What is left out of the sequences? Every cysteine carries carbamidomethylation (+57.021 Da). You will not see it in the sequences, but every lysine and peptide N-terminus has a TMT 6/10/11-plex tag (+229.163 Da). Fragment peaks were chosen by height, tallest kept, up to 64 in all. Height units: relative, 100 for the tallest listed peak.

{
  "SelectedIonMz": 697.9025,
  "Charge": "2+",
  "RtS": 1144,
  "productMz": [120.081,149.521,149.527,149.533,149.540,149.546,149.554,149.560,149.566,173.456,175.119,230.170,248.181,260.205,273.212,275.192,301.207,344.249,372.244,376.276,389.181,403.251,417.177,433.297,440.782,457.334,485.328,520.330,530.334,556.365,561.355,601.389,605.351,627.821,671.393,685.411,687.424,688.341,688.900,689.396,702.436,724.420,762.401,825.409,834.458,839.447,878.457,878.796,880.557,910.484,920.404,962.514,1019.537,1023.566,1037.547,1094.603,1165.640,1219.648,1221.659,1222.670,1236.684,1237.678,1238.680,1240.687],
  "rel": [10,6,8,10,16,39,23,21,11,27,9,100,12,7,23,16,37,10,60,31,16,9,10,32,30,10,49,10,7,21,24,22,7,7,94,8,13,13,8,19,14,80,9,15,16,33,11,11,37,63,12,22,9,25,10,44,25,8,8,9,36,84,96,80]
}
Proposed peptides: {"AAIADYQGK": "90%"}
Chemical formula: C57[13C]8H105N13[15N]2O18
Mass error: -4.8 ppm
Intensity explained: 49%
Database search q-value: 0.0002
Protein's organism: Homo sapiens
Order not shown by the fragments: none
Identified fragments:
ion	m/z
tag ion	230.170
a1	273.212
b1	301.207
a2	344.249
b2	372.244
y1	376.276
y2	433.297
a3	457.334
b3	485.328
b4	556.365
y3	561.355
b5	671.393
prec-H2O++	688.900
prec-NH3++	689.396
y4	724.420
b6	834.458
y5	839.447
y6	910.484
b7	962.514
b8	1019.537
y7	1023.566
y8	1094.603

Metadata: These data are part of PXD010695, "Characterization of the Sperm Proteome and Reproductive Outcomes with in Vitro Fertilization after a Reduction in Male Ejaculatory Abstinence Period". Sampled organism(s): Homo sapiens. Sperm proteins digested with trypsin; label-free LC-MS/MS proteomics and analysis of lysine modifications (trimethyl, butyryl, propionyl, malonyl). Sample conditions: material: sperm from semen; clinical group: normal. The peptides result from digestion with trypsin. Spectra were recorded on Orbitrap Fusion using HCD fragmentation.